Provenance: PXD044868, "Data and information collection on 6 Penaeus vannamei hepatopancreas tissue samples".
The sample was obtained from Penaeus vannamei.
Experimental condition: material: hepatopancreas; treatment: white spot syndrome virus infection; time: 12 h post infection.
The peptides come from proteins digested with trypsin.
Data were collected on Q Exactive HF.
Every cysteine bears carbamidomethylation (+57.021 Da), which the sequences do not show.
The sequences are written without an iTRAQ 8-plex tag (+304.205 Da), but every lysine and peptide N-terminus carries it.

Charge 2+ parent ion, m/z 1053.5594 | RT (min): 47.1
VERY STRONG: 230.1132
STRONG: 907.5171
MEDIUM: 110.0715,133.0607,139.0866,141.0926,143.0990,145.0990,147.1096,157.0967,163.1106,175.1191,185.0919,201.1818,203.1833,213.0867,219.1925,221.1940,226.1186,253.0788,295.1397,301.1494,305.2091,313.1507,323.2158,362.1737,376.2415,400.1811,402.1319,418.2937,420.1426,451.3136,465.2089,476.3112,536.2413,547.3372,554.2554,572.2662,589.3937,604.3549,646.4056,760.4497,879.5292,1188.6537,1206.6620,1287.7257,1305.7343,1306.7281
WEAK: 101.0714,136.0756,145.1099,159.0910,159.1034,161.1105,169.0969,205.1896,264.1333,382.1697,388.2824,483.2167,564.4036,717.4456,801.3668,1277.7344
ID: LEVNFPTTVPSQSTAPN (confident, 99%)
Precursor error: +4.5 ppm
Intensity explained: 56%
Taxon: Penaeus vannamei
Termini: one end was not made by the enzyme
Order taken from the database: P6-T8, P10-T14
Matched peaks:
ion	m/z
Q immonium	101.0714
y1	133.0607
internal PS-CO	157.0967
internal AP	169.0969
internal PS	185.0919
y2-NH3	213.0867
y2	230.1132
internal PSQ-H2O	295.1397
y3	301.1494
tag ion	305.2091
internal PSQ	313.1507
internal PSQS	400.1811
b1	418.2937
b2	547.3372
internal PSQSTA	572.2662
b3	646.4056
b4	760.4497
y8	801.3668
b5	907.5171
b8-H2O	1188.6537
b8	1206.6620
a9	1277.7344
b9-H2O	1287.7257
b9	1305.7343
b9 13C	1306.7281